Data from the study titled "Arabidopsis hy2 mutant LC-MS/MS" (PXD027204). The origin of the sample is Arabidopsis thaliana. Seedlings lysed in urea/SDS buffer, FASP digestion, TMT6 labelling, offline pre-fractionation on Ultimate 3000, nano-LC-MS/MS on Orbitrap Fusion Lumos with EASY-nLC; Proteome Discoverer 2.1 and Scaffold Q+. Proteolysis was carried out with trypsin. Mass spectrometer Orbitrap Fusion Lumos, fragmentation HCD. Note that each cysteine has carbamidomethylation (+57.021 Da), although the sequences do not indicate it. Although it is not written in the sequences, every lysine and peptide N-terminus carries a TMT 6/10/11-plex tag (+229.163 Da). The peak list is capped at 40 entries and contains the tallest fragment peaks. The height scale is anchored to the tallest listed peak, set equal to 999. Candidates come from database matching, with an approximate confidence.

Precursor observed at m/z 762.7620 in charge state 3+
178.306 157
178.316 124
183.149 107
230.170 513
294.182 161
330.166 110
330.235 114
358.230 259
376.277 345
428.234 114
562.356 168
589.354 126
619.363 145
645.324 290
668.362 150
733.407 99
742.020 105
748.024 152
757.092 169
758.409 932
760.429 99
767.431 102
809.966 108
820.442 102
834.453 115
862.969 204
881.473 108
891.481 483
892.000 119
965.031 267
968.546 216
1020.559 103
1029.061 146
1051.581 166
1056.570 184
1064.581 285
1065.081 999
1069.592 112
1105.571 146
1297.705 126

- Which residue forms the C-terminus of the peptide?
  K, lysine.

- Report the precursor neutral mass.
  Multiplying (m/z − 1.00728) by 3 gives a neutral mass of 2285.264 Da.

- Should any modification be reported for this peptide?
  No, none.

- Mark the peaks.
  y1 376.277; y2 562.356; y4 820.442; y5²⁺ 589.354; y8²⁺ 760.429; y9²⁺ 809.966; y11²⁺ 965.031; b1 358.230; b3 668.362; b4 767.431; b5 881.473; b10²⁺ 862.969; a1 330.235; p-NH3³⁺ 757.092; whole tag 230.170

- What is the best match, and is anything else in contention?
  QFYVNVEKEEWK
Certainty: 99%

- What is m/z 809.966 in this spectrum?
  m/z 809.966 = y9²⁺; the last 9 residues (VNVEKEEWK), charge 2+.

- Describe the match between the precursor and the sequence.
  The calculated m/z equals 762.7628; accordingly, the error equals -1.0 ppm.

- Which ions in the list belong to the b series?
  b1, b3, b4, b5 and b10.

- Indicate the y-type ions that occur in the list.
  y1, y2, y4, y5, y8, y9 and y11.